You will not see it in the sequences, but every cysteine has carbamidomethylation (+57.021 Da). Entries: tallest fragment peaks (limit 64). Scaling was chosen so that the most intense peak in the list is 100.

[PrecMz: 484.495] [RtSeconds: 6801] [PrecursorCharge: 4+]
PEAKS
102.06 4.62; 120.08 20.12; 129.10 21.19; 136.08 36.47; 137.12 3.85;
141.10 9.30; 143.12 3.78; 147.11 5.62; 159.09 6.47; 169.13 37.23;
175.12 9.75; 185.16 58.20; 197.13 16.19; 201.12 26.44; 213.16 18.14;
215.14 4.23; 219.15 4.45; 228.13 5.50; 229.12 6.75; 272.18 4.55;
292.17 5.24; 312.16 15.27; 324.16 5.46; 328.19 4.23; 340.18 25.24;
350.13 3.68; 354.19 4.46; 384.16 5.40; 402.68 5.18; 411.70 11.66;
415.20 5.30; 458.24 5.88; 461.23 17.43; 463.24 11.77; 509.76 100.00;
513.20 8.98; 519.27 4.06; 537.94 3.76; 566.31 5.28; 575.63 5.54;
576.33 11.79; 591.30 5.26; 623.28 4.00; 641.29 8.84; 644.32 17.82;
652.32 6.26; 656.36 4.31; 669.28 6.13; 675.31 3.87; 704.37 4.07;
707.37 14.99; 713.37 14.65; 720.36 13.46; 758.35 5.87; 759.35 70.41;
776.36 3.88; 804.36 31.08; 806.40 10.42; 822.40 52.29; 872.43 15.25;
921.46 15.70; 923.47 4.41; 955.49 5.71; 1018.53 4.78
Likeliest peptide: YKYGYEIPVDMLCKR
Estimated probability: 99%
PTMs: only the fixed ones; Calculated mass: 1933.9430 Da; Intensity explained: 52%; Taxon: Homo sapiens
Annotated peaks: 175.12 -> y1+ | 463.24 -> y3+ | 576.33 -> y4+ | 707.37 -> y5+ | 354.19 -> y5++ | 822.40 -> y6+ | 411.70 -> y6++ | 921.46 -> y7+ | 461.23 -> y7++ | 1018.53 -> y8+ | 509.76 -> y8++ | 340.18 -> y8+++ | 566.31 -> y9++ | 591.30 -> y14+++ | 292.17 -> b2+ | 675.31 -> b5+ | 804.36 -> b6+ | 402.68 -> b6++ | 776.36 -> a6+ | 169.13 -> internal-PV-CO | 197.13 -> internal-PV | 312.16 -> internal-PVD | 350.13 -> internal-GYE | 384.16 -> internal-YGY | 513.20 -> internal-YGYE | 102.06 -> imm E | 136.08 -> imm Y

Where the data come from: Sampled organism(s): Homo sapiens. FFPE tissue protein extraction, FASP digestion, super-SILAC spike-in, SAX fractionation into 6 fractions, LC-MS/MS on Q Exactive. Sample conditions: material: FFPE prostate tissue; extract: whole cell protein extract; method: super-SILAC spike-in, SAX fractionation, Q Exactive. The sample was digested using trypsin. Note that fragmentation was by HCD.